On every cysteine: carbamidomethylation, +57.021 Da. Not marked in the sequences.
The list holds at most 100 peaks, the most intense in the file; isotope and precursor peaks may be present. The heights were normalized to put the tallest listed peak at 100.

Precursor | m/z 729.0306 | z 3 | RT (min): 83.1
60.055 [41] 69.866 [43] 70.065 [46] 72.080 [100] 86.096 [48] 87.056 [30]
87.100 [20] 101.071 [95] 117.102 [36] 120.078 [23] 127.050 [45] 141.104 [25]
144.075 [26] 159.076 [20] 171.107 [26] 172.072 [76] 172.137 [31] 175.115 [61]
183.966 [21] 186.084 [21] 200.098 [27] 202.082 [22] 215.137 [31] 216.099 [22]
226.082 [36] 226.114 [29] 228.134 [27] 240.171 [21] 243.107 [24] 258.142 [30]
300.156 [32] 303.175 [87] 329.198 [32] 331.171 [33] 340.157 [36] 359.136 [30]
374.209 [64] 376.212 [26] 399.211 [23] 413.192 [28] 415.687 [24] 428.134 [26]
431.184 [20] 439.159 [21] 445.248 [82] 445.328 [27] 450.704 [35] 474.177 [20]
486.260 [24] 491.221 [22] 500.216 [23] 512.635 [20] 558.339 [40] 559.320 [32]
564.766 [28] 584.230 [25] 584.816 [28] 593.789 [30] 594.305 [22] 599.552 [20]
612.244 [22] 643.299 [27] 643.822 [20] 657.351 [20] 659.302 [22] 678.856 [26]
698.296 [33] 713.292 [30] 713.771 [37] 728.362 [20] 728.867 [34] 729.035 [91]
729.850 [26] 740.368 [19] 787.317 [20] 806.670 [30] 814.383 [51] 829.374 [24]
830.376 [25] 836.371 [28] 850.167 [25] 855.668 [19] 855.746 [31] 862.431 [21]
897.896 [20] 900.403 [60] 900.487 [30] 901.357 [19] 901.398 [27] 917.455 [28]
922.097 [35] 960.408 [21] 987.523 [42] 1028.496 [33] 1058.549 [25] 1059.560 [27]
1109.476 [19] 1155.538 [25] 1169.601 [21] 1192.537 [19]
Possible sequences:
#1 GNADSGVDLAVQASDNLLAAQR: confident
Mods: none
Calculated mass: 2184.0771 Da
Explained intensity: 37%
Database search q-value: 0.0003
Protein's organism: Haloferax mediterranei
Marked peaks: 175.115: y1, 303.175: y2, 374.209: y3, 445.248: y4, 558.339: y5, 900.487: y8, 987.523: y9, 1058.549: y10, 678.856: y13(2+), 172.072: b2, 243.107: b3, 829.374: b9, 900.403: b10, 1169.601: y11-NH3, 584.816: y11-H2O(2+), 862.431: y17-NH3(2+), 226.082: b3-NH3, 428.134: b5-NH3, 584.230: b7-NH3, 144.075: a2, 300.156: int(DLA), 72.080: imm(V), 86.096: imm(L/I), 87.056: imm(N), 101.071: imm(Q), 830.376: b9 M+1, 1059.560: y10 M+1

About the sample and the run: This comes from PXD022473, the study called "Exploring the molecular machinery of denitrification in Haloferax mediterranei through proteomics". Organism(s): Haloferax mediterranei ATCC 33500. The sample: strain: R-4 (ATCC 33500); material: membrane fraction (detergent micelles); genotype: wild type; treatment: anaerobic with 50 mM nitrate (denitrifying); time: 6 days anaerobic incubation; medium: 20% salt water with 0.5% yeast extract; extract: Triton X-100 solubilised membrane proteins; method: reversed-phase peptide LC, positive ESI QTOF, Auto MS/MS. Protein cleavage by trypsin. Fragmentation type: CID.